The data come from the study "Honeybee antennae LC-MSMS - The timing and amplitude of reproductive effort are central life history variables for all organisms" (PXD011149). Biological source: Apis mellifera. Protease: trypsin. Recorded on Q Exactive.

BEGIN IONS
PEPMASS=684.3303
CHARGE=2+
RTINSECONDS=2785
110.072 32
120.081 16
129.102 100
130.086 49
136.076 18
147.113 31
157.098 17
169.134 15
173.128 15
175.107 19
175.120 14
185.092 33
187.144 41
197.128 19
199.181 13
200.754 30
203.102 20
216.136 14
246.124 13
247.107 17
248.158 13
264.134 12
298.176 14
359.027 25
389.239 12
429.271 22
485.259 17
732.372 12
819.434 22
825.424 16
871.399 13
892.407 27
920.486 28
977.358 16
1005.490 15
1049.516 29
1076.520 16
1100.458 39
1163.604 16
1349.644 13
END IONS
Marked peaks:
147.113,y1 +K
732.372,y6
892.407,y7 +C[+57.0215]
1005.490,y8 +L
1076.520,y9 +A
129.102,y1-H2O
130.086,y1-NH3
977.358,b8-H2O
264.134,a2
136.076,Y immonium
Plausible peptides:
- QYALC[+57.0215]DDELLK: very high
Modified residues: carbamidomethylation on C5; Formula: C59H94N14O21S; Mass error: +1.6 ppm; From protein: Upstream activation factor subunit spp27 (408520, A0A7M7R4L6); Protein's organism: Apis mellifera; Residues the ladder does not order: Q1-Y2, D6-L10